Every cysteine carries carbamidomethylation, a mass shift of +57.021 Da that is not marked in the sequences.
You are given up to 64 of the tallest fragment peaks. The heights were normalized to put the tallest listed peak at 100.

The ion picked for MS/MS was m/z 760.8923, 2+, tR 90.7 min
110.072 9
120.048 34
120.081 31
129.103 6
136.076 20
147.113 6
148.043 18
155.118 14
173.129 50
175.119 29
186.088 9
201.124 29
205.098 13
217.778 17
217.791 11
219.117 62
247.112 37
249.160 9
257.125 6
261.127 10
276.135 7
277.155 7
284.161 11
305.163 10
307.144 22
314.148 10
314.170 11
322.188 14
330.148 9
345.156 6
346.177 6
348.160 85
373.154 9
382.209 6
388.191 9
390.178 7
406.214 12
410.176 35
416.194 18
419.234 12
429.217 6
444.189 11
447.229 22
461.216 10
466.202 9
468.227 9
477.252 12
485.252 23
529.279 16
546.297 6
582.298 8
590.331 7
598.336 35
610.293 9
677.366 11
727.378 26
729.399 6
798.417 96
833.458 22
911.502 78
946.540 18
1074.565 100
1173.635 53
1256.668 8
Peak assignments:
- y1, 175.119
- y2, 322.188
- y3, 485.252
- y4, 598.336
- y5, 727.378
- y6, 798.417
- y7, 911.502
- y8, 1074.565
- y9, 1173.635
- b2, 201.124
- b3, 348.160
- b4, 447.229
- b5, 610.293
- y2-17, 305.163
- y3-17, 468.227
- y10-64, 1256.668
- b3-64, 284.161
- b3-18, 330.148
- b4-18, 429.217
- b5-64, 546.297
- a2, 173.129
- a4, 419.234
- a5, 582.298
- int(M[Oxidation]V-28), 219.117
- int(M[Oxidation]V), 247.112
- int(YI-28), 249.160
- int(LM[Oxidation]), 261.127
- int(YI), 277.155
- int(IAE), 314.170
- int(M[Oxidation]VY), 410.176
- immonium F, 120.081
- immonium Y, 136.076
Possible identities:
* SLM[Oxidation]VYIAEIYFR (prob. 0.99)
PTMs: oxidation on M3
Monoisotopic mass: 1519.7745 Da
Bond coverage: 10 of 11
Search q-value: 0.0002
Protein match: Condensin-2 complex subunit G2 (NCAPG2, Q86XI2)
Position in protein: 257-268
Protein's organism: Homo sapiens
Order taken from the database: S1-L2
Likely co-fragmented peptide: FGANAILGVSLAVCK [z=2] - y1 147.113, b2 205.098, b3 276.135, y2 307.144, b4 390.178, y3 406.214, b5 461.216, y4 477.252, y5 590.331, y6 677.366, y8 833.458, y9 946.540

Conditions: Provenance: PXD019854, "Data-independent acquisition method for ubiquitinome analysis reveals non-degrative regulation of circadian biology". Source species: Homo sapiens. Recorded for this sample: strain: U2OS; material: cells; treatment: MG132 (proteasome inhibitor); dose: 10 µM; time: 4 h; medium: DMEM with 10% fetal bovine serum; extract: diGly (K-ε-GG) antibody enrichment; fraction: pool P1. The proteins underwent trypsin digestion. Instrument = Q Exactive; fragmentation = HCD.